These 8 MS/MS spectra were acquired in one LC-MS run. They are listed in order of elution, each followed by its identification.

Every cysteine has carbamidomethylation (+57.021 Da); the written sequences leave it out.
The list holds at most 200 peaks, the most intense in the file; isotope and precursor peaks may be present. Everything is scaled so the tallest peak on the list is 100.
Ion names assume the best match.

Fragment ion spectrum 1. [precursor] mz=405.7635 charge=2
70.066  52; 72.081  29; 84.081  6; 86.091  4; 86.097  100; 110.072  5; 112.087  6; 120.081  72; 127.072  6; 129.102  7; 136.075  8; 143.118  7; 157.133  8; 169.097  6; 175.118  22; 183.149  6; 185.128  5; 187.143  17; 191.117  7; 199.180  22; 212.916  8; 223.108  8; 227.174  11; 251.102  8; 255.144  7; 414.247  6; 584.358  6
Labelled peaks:
86.097,immonium L/I
70.066,immonium P
72.081,immonium V
199.180,a2
175.118,y1
227.174,b2
157.133,int. LA-CO
255.144,y2-NH3
414.247,y4
169.097,int. AP
112.087,immonium R-NH3
584.358,y6
185.128,int. LA
Peptide: LLAVAAPR, 85%
Mass error: +0.2 ppm; Residues whose order the peaks leave open: A3-V4, A5-P7

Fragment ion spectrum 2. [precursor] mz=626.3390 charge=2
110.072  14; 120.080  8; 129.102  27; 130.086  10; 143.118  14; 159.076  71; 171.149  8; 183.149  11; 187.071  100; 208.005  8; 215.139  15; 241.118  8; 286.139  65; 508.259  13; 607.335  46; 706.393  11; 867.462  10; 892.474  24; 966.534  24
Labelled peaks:
187.071,b2
159.076,a2
286.139,b3
966.534,y8
110.072,immonium H
508.259,int. VRHD
867.462,y7
Peptide: DAVVVRHDLLD, 90%
Mass error: +1.2 ppm; Residues whose order the peaks leave open: D1-A2, V5-D11

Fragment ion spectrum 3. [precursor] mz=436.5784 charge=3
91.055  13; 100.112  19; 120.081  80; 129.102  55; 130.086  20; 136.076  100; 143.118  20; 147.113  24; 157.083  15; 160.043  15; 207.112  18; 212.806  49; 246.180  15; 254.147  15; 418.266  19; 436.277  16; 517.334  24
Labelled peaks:
136.076,immonium Y
129.102,y1-H2O
517.334,y5
147.113,y1
130.086,y1-NH3
418.266,y4
207.112,a2
246.180,y2
Peptide: YAGLGDTIVATVK, 90%
Mass error: +0.1 ppm; From protein: 50S ribosomal protein L14 (rplN, A0ACD4B3V3); Residues whose order the peaks leave open: Y1-I8, A10-T11

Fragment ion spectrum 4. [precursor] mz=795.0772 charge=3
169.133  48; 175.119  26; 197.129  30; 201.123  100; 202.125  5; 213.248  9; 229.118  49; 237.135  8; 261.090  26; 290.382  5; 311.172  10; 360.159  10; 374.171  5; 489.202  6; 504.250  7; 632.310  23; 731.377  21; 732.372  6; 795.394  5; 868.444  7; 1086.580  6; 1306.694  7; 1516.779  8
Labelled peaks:
201.123,a2
229.118,b2
175.119,y1
261.090,int. ME
632.310,y6
731.377,y7
360.159,b3
237.135,int. VH
868.444,y8
504.250,y5
1306.694,y12
489.202,b4
202.125,a2 13C
374.171,int. LME
Peptide: DLMELYGVRPELVHVQGSGQR, 90%
Mass error: -0.7 ppm; Residues whose order the peaks leave open: D1-L2, L5-R9, P10-V13, G17-Q20

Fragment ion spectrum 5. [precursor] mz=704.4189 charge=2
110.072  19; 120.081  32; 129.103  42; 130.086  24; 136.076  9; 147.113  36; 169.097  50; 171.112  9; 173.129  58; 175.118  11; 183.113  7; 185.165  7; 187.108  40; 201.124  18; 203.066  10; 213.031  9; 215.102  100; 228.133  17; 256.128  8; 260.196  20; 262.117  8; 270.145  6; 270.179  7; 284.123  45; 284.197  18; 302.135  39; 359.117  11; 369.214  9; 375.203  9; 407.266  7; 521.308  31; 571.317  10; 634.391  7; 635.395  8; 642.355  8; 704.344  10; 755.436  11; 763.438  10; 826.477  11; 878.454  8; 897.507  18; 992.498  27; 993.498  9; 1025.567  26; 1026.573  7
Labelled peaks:
1025.567,y10
897.507,y9
284.197,b3
755.436,y7
175.118,y1
826.477,y8
571.317,y5
369.214,y7-H2O 2+
171.112,b2
642.355,y6
1026.573,y10 13C
Peptide: LGLVQAALAPEIGR, 99%
Mass error: -0.9 ppm; Residues whose order the peaks leave open: L1-G2, P10-G13
Likely co-fragmented peptide: VDSLNDEINFLK/2 at m/z 703.86, with y1 147.113, b2 215.102, y2 260.196, b3 302.135, y3 407.266, y4 521.308, y5 634.391, y7 878.454, y8 992.498

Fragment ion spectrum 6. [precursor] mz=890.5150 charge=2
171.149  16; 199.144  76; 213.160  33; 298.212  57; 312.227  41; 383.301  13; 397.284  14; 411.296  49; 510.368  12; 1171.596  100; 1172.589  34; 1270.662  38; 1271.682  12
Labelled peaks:
1171.596,y10
199.144,b2
298.212,b3
411.296,b4
312.227,int. VVL
1270.662,y11
1172.589,y10 13C
213.160,int. VL
171.149,a2
383.301,a4
510.368,b5
Peptide: VVVLVVPTNEELEIAR, 90%
Mass error: +0.7 ppm; Residues whose order the peaks leave open: P7-R16

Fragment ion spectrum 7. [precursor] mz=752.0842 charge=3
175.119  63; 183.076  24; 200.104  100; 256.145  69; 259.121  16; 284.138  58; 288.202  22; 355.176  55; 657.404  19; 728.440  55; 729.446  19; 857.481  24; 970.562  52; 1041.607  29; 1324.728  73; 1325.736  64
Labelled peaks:
200.104,b2
1324.728,y11
256.145,int. PW-CO
1325.736,y11 13C
175.119,y1
284.138,int. PW
355.176,int. PWA
728.440,y6
970.562,y8
1041.607,y9
183.076,b2-NH3
857.481,y7
288.202,y2
657.404,y5
729.446,y6 13C
Peptide: AQLFASGVGVPWALEAQQLLR, 90%
Mass error: +1.7 ppm; Residues whose order the peaks leave open: A1-Q2, L3-V10, P11-W12, Q17-L19

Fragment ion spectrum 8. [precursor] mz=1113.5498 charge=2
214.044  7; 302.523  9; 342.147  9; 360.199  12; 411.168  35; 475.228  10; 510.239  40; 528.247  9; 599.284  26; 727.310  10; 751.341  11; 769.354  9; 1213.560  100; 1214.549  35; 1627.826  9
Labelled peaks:
1213.560,y10
510.239,b5-H2O
411.168,b4-H2O
599.284,b6
360.199,y3
727.310,y6
475.228,y4
528.247,b5
769.354,b8-H2O
342.147,b3
Peptide: [Gln->pyro-Glu]-QMVSVATSLIPFLEHDDANR, 90%
Mass error: +2.9 ppm; From protein: DNA-directed RNA polymerase subunit beta (rpoB, A0A2T7WJE0); Residues whose order the peaks leave open: Q1-V3, S4-V5, T7-I10, P11-E14, H15-D16, A18-R20

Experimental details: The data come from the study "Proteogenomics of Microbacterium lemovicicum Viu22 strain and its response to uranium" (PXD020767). The biological source of the sample is Microbacterium sp. LEw-1055. Protease for the digest: trypsin. Data acquired on Q Exactive HF.